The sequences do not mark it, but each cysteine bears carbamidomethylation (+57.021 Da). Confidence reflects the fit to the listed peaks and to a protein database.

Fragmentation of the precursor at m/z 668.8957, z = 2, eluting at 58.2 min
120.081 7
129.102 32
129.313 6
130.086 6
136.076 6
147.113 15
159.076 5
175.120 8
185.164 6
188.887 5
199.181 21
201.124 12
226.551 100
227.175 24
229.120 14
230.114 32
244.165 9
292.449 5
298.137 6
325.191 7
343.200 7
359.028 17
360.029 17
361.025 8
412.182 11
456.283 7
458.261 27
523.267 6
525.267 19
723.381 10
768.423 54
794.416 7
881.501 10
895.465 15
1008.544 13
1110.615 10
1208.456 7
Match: LLTQIPAENLPK
Posterior probability: 90%
Matched intensity: 40%
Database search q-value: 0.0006
Protein: CRAL-TRIO domain-containing protein (FOMPIDRAFT_1062919, S8DQQ0)
Order not fixed by the main ion series: T3-Q4, P6-L10
Peak identities:
120.081 7 unknown
129.102 32 y1-H2O
129.313 6 unknown
130.086 6 y1-NH3
136.076 6 unknown
147.113 15 y1
159.076 5 unknown
175.120 8 unknown
185.164 6 unknown
188.887 5 unknown
199.181 21 a2
201.124 12 unknown
226.551 100 unknown
227.175 24 b2
229.120 14 unknown
230.114 32 unknown
244.165 9 y2
292.449 5 unknown
298.137 6 internal PAE
325.191 7 unknown
343.200 7 internal LTQ
359.028 17 unknown
360.029 17 unknown
361.025 8 unknown
412.182 11 internal PAEN
456.283 7 b4
458.261 27 unknown
523.267 6 unknown
525.267 19 internal PAENL
723.381 10 unknown
768.423 54 y7
794.416 7 unknown
881.501 10 y8
895.465 15 unknown
1008.544 13 unknown
1110.615 10 y10
1208.456 7 unknown

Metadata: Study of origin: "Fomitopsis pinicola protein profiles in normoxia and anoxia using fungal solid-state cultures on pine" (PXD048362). Sampled organism(s): Fomitopsis pinicola. Protein cleavage by trypsin. MS/MS acquired on Orbitrap Exploris 480.